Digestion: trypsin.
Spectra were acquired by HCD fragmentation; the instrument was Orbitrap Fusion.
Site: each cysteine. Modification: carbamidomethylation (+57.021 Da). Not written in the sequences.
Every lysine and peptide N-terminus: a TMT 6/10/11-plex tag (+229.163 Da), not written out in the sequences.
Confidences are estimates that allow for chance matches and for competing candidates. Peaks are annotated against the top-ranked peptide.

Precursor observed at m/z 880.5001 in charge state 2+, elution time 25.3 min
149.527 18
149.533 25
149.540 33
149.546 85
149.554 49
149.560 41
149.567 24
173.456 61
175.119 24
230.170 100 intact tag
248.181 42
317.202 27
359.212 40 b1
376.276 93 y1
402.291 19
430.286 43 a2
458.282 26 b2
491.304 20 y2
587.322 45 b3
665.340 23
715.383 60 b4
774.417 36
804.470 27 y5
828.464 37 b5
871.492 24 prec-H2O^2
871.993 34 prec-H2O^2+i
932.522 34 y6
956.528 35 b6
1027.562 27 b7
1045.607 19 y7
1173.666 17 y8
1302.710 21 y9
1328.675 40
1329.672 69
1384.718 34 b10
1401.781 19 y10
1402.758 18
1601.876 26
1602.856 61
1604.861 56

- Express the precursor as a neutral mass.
  Applying (m/z − 1.00728) × 2 yields 1758.986 Da.

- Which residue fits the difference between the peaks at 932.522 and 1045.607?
  The difference is 113.085, which corresponds to leucine or isoleucine (L/I), residue mass 113.084.

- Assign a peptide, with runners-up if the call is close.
  EVEQIQALEDK
Est. probability: 0.99
Other candidates: nothing close

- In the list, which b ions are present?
  b1, b2, b3, b4, b5, b6, b7 and b10.